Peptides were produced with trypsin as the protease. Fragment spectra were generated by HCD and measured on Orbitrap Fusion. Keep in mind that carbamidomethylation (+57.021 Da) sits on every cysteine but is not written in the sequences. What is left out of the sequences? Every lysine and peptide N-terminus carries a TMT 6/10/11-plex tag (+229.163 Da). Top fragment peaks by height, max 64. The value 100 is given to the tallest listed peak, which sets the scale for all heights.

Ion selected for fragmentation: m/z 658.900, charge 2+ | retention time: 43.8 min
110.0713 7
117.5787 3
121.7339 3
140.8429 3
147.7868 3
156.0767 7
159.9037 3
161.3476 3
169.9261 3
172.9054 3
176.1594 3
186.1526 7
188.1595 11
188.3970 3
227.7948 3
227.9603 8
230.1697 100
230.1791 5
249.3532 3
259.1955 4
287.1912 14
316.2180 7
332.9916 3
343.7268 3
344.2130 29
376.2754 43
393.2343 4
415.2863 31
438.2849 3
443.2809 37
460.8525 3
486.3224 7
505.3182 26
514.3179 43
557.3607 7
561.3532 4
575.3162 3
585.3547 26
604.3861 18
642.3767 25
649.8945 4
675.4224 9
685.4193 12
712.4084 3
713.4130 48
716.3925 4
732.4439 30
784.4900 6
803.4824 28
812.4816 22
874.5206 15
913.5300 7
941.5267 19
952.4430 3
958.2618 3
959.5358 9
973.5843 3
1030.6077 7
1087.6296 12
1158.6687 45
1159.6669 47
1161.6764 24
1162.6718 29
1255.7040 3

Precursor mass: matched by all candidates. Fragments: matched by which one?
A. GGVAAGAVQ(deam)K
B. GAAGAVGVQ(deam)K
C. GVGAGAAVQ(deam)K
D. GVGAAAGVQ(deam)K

A, namely GGVAAGAVQ(deam)K. b and y ions with a match: 18 for A, 8 for B, 14 for C and 14 for D.

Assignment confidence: very strong
Peak assignments: 230.1697: tag ion; 259.1955: a1; 287.1912: b1; 316.2180: a2; 344.2130: b2; 376.2754: y1; 415.2863: a3; 443.2809: b3; 486.3224: a4; 505.3182: y2; 514.3179: b4; 557.3607: a5; 585.3547: b5; 604.3861: y3; 642.3767: b6; 649.8945: parent-H2O++; 675.4224: y4; 685.4193: a7; 713.4130: b7; 732.4439: y5; 784.4900: a8; 803.4824: y6; 812.4816: b8; 874.5206: y7; 913.5300: a9; 941.5267: b9; 973.5843: y8; 1030.6077: y9